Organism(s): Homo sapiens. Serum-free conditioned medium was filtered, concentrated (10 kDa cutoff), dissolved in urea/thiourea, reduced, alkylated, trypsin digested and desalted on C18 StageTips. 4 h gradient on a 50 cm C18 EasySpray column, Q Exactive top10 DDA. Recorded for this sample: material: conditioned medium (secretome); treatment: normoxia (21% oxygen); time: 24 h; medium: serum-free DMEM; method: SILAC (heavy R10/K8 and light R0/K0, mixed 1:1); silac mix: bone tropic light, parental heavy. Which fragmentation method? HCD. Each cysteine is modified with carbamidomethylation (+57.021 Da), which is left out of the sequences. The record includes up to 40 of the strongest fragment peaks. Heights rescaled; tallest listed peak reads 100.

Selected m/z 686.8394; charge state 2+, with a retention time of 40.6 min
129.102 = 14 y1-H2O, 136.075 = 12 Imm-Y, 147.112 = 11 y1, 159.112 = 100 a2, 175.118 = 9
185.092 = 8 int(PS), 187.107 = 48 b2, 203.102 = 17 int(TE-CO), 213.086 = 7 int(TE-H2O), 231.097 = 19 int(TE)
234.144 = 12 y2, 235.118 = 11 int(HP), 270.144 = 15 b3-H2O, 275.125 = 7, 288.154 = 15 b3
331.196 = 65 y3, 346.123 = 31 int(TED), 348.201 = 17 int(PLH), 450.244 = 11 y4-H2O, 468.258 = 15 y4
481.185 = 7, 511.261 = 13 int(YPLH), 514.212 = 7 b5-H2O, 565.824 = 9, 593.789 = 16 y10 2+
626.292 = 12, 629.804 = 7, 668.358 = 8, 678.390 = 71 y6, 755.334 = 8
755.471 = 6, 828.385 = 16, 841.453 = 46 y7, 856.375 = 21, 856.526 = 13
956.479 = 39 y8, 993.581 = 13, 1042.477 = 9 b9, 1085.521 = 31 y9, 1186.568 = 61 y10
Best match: SVTEDYPLHPSK, probability 99%
Calculated mass: 1371.6670 Da; Bond coverage: 9 of 11; Source protein: Calsyntenin-1 (CLSTN1, O94985); Species: Homo sapiens; Measured neutral mass: 1371.664 Da